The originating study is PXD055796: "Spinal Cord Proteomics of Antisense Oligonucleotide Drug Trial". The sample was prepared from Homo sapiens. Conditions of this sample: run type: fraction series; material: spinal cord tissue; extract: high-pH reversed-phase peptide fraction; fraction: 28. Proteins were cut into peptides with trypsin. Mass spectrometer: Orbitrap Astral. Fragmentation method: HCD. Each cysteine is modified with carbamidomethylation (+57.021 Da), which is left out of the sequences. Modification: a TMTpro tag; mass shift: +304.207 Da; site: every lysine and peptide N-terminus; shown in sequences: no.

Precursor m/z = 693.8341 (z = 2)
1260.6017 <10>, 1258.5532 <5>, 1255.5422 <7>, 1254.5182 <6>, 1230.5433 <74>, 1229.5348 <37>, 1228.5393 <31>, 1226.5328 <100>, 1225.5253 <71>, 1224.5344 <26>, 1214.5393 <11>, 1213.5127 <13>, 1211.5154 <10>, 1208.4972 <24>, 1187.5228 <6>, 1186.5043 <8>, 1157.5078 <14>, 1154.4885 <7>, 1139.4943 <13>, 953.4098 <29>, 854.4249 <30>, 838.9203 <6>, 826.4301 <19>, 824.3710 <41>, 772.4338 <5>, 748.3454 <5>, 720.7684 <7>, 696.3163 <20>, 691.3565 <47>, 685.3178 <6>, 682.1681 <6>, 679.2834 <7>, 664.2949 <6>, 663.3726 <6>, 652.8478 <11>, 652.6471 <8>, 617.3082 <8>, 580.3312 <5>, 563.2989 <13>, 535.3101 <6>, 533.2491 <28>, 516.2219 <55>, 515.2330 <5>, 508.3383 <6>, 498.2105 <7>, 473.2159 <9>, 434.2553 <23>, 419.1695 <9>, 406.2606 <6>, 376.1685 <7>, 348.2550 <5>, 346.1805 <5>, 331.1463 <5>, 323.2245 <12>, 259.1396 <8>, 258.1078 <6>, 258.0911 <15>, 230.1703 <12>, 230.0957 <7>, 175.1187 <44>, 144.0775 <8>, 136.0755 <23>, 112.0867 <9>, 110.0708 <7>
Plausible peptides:
- EEQYPCTR (confidence 0.99)
Chemical formula: C52[13C]7H92N14[15N]2O20S
Error: -2.4 ppm
Share of listed intensity explained: 38%
Backbone bonds with an ion: 5 of 7
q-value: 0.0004
Taxon: Homo sapiens
Residues the ladder does not order: P5-T7
Peaks accounted for:
1260.6017 <10> <n/a>, 1258.5532 <5> <n/a>, 1255.5422 <7> <n/a>, 1254.5182 <6> <n/a>, 1230.5433 <74> <n/a>, 1229.5348 <37> <n/a>, 1228.5393 <31> <n/a>, 1226.5328 <100> <n/a>, 1225.5253 <71> <n/a>, 1224.5344 <26> <n/a>, 1214.5393 <11> <n/a>, 1213.5127 <13> <n/a>, 1211.5154 <10> <n/a>, 1208.4972 <24> <n/a>, 1187.5228 <6> <n/a>, 1186.5043 <8> <n/a>, 1157.5078 <14> <n/a>, 1154.4885 <7> <n/a>, 1139.4943 <13> <n/a>, 953.4098 <29> <y7>, 854.4249 <30> <b4>, 838.9203 <6> <n/a>, 826.4301 <19> <a4>, 824.3710 <41> <y6>, 772.4338 <5> <n/a>, 748.3454 <5> <n/a>, 720.7684 <7> <n/a>, 696.3163 <20> <y5>, 691.3565 <47> <b3>, 685.3178 <6> <p-NH3^2>, 682.1681 <6> <n/a>, 679.2834 <7> <y5-NH3>, 664.2949 <6> <n/a>, 663.3726 <6> <n/a>, 652.8478 <11> <n/a>, 652.6471 <8> <n/a>, 617.3082 <8> <n/a>, 580.3312 <5> <n/a>, 563.2989 <13> <b2>, 535.3101 <6> <n/a>, 533.2491 <28> <y4>, 516.2219 <55> <y4-NH3>, 515.2330 <5> <n/a>, 508.3383 <6> <n/a>, 498.2105 <7> <n/a>, 473.2159 <9> <n/a>, 434.2553 <23> <b1>, 419.1695 <9> <y3-NH3>, 406.2606 <6> <a1>, 376.1685 <7> <n/a>, 348.2550 <5> <n/a>, 346.1805 <5> <n/a>, 331.1463 <5> <n/a>, 323.2245 <12> <n/a>, 259.1396 <8> <y2-NH3>, 258.1078 <6> <n/a>, 258.0911 <15> <n/a>, 230.1703 <12> <n/a>, 230.0957 <7> <n/a>, 175.1187 <44> <y1>, 144.0775 <8> <n/a>, 136.0755 <23> <imm. Y>, 112.0867 <9> <imm. R-NH3>, 110.0708 <7> <n/a>